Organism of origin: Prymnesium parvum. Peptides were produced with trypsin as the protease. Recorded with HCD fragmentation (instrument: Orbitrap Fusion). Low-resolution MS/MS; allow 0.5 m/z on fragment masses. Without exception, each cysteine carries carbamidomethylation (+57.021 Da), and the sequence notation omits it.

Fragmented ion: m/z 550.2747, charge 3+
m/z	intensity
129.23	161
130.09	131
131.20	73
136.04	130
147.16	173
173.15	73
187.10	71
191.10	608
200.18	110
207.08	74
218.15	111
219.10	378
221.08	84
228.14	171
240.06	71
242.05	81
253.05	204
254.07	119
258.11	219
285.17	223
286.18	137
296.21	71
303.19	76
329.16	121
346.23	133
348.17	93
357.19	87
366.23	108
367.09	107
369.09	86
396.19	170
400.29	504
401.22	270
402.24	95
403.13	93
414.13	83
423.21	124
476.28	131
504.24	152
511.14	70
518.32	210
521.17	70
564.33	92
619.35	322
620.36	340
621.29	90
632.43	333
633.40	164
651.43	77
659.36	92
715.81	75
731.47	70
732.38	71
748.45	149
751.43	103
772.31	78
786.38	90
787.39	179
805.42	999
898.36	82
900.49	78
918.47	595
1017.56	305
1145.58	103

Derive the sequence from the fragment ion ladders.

The precursor ion (m/z 550.2747, charge 3+) has a neutral mass of 1647.802 Da.

Take water plus a proton (19.018) as the start and read the y series from the C-terminus:
y1 147.16: +128.14 = K/Q
y2 218.15: +70.99 = A
y3 346.23: +128.08 = K/Q
y5 518.32: +172.09 = a gap, perhaps A + T, or D + G
y7 748.45: +230.13 = a gap, perhaps D + D, or E + T, or M + V
y8 805.42: +56.97 = G
y9 918.47: +113.05 = L/I
y10 1017.56: +99.09 = V
y11 1145.58: +128.02 = K/Q
From: last y ion; to: whole peptide (MH+); difference: 503.23 = unidentified residues

With a proton (1.007) as the starting point, the b ladder from the N-terminus reads:
b2 219.10: +218.09 = a gap, perhaps A + F, or A + M(+15.99), or M + S
b3 348.17: +129.07 = E
b(n) 504.24: +156.07 = a gap, perhaps R, or G + V
b(n) 632.43: +128.19 = K/Q
b(n) 731.47: +99.04 = V

What the steps support is [218.09 Da]E[156.07 Da](K/Q)VLG[230.13 Da][172.09 Da](K/Q)A(K/Q); they leave the rest open. I and L are not distinguished.

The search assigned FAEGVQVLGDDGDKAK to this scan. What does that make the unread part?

FA weighs 218.106, for the gap of 218.09.
GV weighs 156.090, for the gap of 156.07.
DD weighs 230.054, for the gap of 230.13.
GD weighs 172.048, for the gap of 172.09.
The peptide's calculated mass is 1647.810 Da.

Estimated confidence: 99%
What each peak is: {"y8": 805.42, "a2": 191.10, "y9": 918.47, "b2": 219.10, "b6": 632.43, "y10": 1017.56, "y5": 518.32, "y8-H2O": 787.39, "y1": 147.16, "y1-H2O": 129.23, "b5": 504.24, "y7": 748.45, "y3": 346.23, "a5": 476.28, "y2": 218.15, "y2-H2O": 200.18, "y15 2+": 751.43, "y11": 1145.58, "b3": 348.17, "y11-H2O 2+": 564.33, "y9-H2O": 900.49, "y13 2+": 651.43, "y14 2+": 715.81, "b7": 731.47}